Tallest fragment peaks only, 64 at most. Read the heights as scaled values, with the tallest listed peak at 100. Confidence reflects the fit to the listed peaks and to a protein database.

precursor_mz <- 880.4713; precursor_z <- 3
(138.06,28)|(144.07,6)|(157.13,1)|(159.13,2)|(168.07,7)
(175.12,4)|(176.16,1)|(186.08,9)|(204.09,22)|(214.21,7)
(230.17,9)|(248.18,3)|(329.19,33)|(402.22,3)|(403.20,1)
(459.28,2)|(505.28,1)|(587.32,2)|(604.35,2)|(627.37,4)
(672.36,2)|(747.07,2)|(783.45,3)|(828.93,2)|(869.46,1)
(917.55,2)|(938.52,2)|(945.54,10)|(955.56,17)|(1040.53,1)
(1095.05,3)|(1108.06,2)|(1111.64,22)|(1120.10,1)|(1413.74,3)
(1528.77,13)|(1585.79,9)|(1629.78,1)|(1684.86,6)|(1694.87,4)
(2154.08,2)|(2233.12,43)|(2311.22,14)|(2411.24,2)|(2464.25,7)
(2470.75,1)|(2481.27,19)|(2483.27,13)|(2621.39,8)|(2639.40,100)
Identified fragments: {"175.12": "y1 +R", "329.19": "y3 +GP", "955.56": "y7", "1111.64": "y9 +GV", "1694.87": "y16", "402.22": "b2 +[TMT6plex]-GD", "945.54": "b5 +K[TMT6plex]GE", "1413.74": "b11", "1528.77": "b12 +D", "1585.79": "b13 +G", "1684.86": "b14 +V", "2311.22": "b18", "938.52": "y7-NH3", "917.55": "a5", "2639.40": "p", "627.37": "PGK[TMT6plex]D internal", "230.17": "cleaved tag"}
Sequences that fit: {"[TMT6plex]-GDK[TMT6plex]GEP[Oxidation]GGP[Oxidation]GADGVPGK[TMT6plex]DGPR": "long shot, 35%"}

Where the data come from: The specimen is from Homo sapiens. Conditions of this sample: material: esophageal biopsy; multiplexed: Barrett's esophagus, paired adjacent normal and non-Barrett's control biopsies. Digest: trypsin. Instrument for these spectra: Q Exactive HF-X. Note that fragments of known charge are reported as if singly charged.